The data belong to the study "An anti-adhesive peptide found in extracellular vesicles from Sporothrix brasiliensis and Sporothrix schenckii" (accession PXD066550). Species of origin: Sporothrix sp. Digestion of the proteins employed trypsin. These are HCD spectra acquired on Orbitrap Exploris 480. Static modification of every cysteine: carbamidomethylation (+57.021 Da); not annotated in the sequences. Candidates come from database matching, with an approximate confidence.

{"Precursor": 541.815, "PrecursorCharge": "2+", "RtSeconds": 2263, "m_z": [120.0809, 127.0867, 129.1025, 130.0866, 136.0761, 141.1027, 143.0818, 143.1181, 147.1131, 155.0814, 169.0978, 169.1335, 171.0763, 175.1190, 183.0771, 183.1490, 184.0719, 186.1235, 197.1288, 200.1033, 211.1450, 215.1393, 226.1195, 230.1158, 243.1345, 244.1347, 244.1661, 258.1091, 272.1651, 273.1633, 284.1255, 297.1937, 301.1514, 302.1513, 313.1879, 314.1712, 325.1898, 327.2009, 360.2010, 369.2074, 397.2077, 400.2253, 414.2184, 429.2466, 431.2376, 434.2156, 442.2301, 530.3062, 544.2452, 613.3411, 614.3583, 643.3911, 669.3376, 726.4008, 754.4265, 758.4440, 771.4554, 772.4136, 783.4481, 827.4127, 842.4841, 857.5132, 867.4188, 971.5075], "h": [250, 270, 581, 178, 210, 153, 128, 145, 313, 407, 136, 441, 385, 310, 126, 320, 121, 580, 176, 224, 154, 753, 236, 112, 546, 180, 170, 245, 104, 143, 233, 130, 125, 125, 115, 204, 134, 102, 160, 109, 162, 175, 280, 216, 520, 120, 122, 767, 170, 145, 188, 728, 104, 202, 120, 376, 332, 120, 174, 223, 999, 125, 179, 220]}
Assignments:
147.11,y1 +K
758.44,y7
857.51,y8 +V
226.12,b3 +AGP
325.19,b4 +V
129.10,y1-H2O
130.09,y1-NH3
297.19,a4
Proposed peptide: AGPVAEAQIVK (confidence 90%)
Modifications: none
Molecular formula: C48H83N13O15
Share of listed intensity explained: 13%